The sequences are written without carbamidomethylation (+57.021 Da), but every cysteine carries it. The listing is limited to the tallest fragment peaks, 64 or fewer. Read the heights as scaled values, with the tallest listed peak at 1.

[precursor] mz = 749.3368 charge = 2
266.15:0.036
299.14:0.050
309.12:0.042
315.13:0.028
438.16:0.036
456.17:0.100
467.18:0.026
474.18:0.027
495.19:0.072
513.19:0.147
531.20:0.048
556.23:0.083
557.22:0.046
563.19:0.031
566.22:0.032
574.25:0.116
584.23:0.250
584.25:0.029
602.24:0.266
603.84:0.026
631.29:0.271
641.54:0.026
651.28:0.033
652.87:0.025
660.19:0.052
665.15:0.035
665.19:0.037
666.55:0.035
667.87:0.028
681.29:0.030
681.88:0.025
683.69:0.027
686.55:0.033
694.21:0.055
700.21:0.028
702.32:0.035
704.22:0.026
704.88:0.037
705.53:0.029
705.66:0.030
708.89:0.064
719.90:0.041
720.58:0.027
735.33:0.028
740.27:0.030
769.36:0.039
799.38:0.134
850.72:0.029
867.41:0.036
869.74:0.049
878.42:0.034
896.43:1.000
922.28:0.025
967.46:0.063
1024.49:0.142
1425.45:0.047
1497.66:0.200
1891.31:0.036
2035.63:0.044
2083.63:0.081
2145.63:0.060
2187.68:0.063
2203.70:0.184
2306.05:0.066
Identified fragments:
631.29: y5
702.32: y6
799.38: y7
896.43: y8
967.46: y9
1024.49: y10
474.18: b5
531.20: b6
602.24: b7
878.42: y8-H2O
456.17: b5-H2O
513.19: b6-H2O
584.23: b7-H2O
681.29: b8-H2O
574.25: a7
1497.66: prec
Likeliest peptide: EAGSEGAPPAPEEEK (90%)
Modified residues: none; Formula: C62H96N16O27; Calculated mass: 1496.6631 Da; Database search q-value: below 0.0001; From protein: Hypoxia up-regulated protein 1 (HYOU1, A0A3Q1MJM1); Position in protein: 718-732; Protein's organism: Bos taurus; Order not shown by the fragments: E1-E5, P11-K15

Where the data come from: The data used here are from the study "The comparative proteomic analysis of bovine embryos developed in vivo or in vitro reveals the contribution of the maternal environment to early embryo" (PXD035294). Organism of origin: Bos taurus. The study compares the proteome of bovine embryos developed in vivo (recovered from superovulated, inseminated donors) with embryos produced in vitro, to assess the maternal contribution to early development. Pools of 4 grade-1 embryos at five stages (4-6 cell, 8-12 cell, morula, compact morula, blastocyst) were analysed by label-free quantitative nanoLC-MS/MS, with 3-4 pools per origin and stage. Recorded for this sample: material: pool of 4 embryos; time: 4-6 cell stage. The proteins were cleaved with trypsin. Source instrument: timsTOF.